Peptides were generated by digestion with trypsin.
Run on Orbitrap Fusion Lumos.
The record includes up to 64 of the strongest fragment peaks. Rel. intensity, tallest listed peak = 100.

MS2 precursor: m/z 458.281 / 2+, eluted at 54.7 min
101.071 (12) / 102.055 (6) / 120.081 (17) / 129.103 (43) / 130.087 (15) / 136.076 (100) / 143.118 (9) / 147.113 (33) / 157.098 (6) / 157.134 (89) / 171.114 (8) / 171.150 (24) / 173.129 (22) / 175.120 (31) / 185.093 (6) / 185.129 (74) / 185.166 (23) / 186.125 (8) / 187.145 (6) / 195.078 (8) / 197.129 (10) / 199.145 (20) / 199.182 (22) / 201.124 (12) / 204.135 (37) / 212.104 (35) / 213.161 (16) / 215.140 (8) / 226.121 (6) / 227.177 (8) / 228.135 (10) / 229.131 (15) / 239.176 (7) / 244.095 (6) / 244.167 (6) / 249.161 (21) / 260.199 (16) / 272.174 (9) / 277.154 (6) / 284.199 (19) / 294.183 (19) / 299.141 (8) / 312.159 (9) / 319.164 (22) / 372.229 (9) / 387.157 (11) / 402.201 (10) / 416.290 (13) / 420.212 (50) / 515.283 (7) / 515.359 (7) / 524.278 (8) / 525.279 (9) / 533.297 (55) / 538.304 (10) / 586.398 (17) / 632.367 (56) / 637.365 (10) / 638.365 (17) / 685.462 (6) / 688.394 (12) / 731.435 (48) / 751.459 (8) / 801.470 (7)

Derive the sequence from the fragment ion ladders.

Precursor m/z 458.281, charge 2+, neutral mass 914.547 Da.

y series from the C-terminal end, starting value H2O + H+ (19.018):
y1 147.113: +128.095 = K
y2 204.135: +57.022 = G
y3 319.164: +115.029 = D
y4 420.212: +101.048 = T
y5 533.297: +113.085 = L/I
y6 632.367: +99.070 = V
y7 731.435: +99.068 = V
Whole peptide (MH+) minus the last y ion: 184.12 = a gap that may be A + L/I (this step gives no order)

b series, read from the N-terminus, starting from a proton (1.007):
b2 185.129: +184.122 = a gap that may be A + L/I (this step gives no order)
b3 284.199: +99.070 = V

From these steps alone: <184.122>VVLTDGK. L = Leu or Ile.

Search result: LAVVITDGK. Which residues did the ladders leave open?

LA weighs 184.121, for the gap of 184.122.
Calculated mass 914.544 Da; observed 914.547 Da.

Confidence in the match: 0.99
Ions assigned: 129.10: y1-18; 130.09: y1-17; 143.12: internal AV-28; 147.11: y1; 157.13: a2; 171.11: internal AV; 171.15: internal VV-28; 185.13: b2; 185.17: internal VI-28; 186.13: y2-18; 187.15: internal IT-28; 197.13: internal IT-18; 199.15: internal VV; 204.14: y2; 213.16: internal VI; 215.14: internal IT; 284.20: b3; 319.16: y3; 402.20: y4-18; 420.21: y4; 515.28: y5-18; 533.30: y5; 632.37: y6; 731.44: y7